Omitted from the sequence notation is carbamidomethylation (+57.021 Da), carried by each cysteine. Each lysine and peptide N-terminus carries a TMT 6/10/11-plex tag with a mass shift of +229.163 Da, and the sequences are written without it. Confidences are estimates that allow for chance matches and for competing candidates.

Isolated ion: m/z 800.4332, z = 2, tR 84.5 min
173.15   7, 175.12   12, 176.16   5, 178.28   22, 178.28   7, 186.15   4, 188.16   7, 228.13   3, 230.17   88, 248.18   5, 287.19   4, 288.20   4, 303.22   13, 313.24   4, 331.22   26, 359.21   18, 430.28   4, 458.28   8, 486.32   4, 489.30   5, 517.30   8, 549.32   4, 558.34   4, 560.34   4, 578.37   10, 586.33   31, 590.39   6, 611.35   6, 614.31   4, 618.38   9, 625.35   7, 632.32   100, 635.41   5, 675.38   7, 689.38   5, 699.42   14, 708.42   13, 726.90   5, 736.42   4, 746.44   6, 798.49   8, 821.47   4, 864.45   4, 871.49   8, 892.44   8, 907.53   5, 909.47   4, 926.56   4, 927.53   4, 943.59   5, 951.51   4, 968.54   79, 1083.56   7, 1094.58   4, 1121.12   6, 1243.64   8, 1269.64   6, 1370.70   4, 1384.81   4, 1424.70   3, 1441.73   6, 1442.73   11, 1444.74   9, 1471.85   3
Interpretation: TWDPYKQGF [high]
Mods: only the fixed ones
Elemental formula: C71[13C]8H112N14[15N]2O19
Calculated mass: 1598.8499 Da
Intensity explained: 57%
Cleavages seen: 7 of 8
Neutral mass: 1598.852 Da
Residues the ladder does not order: G8-F9
Peak labels: [(632.32, "b3+"), (230.17, "cleaved tag"), (968.54, "y6+"), (331.22, "b1+"), (708.42, "y4+"), (303.22, "a1+"), (618.38, "int PYK"), (517.30, "b2+"), (892.44, "b5+"), (871.49, "y5+"), (1083.56, "y7+"), (625.35, "b6++"), (1269.64, "y8+"), (746.44, "int PYKQ"), (489.30, "a2+"), (689.38, "b7++"), (864.45, "a5+"), (614.31, "b3-H2O+"), (486.32, "int KQ"), (951.51, "y6-NH3+")]

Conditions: Species listed for the study: Canis lupus familiaris and Angiostrongylus vasorum. Experimental condition: material: plasma (citrate); health: healthy; tmt channels: Angiostrongylus vasorum ESP-treated and PBS control, 5 dogs each; extract: post-polymer N-terminal peptides (TAILS). The protein sample was treated with trypsin for digestion. Spectra were acquired by HCD fragmentation; the instrument was Orbitrap Fusion Lumos.